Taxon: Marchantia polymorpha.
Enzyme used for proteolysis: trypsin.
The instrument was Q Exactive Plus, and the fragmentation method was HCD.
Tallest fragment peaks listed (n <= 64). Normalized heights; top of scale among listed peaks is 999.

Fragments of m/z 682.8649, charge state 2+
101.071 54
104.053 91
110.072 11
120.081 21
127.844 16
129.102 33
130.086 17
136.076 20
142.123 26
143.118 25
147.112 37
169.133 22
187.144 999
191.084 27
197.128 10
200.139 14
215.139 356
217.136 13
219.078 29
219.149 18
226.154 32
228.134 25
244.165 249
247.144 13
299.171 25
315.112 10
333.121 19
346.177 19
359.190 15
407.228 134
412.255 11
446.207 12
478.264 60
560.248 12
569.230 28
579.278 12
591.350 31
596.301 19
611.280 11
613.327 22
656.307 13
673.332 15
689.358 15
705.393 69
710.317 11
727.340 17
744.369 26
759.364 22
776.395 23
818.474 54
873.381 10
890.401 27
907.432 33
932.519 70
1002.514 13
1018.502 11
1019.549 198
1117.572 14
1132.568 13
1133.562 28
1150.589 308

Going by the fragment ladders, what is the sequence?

A precursor at m/z 682.8649 with charge 2+ means a neutral mass of 1363.715 Da.

Take water plus a proton (19.018) as the start and read the y series from the C-terminus:
y1 147.112: +128.094 = K
y2 244.165: +97.053 = P
y3 407.228: +163.063 = Y
y4 478.264: +71.036 = A
y5 591.350: +113.086 = L/I
y6 705.393: +114.043 = N
y7 818.474: +113.081 = L/I
y8 932.519: +114.045 = N
y9 1019.549: +87.030 = S
y10 1150.589: +131.040 = M
From the end of the y ladder to the whole peptide (MH+): 214.13 = a gap that may be L/I + T (this step gives no order)

b ions: N-terminus first, starting mass one proton (1.007):
b2 215.139: +214.132 = a gap that may be L/I + T (this step gives no order)
b3 346.177: +131.038 = M

These singly charged ions give only part of the sequence: <gap 214.132>MSNLNLAYPK. L is written for L/I.

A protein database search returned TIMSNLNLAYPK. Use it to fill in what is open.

The gap of 214.132 is TI, calculated 214.132.
The peptide's calculated mass is 1363.717 Da.

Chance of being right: 99%
Fragment annotation: 104.053 (immonium M), 129.102 (y1-H2O+), 130.086 (y1-NH3+), 136.076 (immonium Y), 147.112 (y1+), 187.144 (a2+), 191.084 (int(MS-CO)), 197.128 (b2-H2O+), 200.139 (int(NL-CO)), 215.139 (b2+), 219.078 (int(MS)), 226.154 (y2-H2O+), 228.134 (int(NL)), 244.165 (y2+), 299.171 (int(NLA)), 315.112 (int(MSN-H2O)), 333.121 (int(MSN)), 346.177 (b3+), 407.228 (y3+), 412.255 (int(LNLA)), 446.207 (int(IMSN)), 478.264 (y4+), 591.350 (y5+), 705.393 (y6+), 818.474 (y7+), 932.519 (y8+), 1002.514 (y9-NH3+), 1019.549 (y9+), 1133.562 (y10-NH3+), 1150.589 (y10+)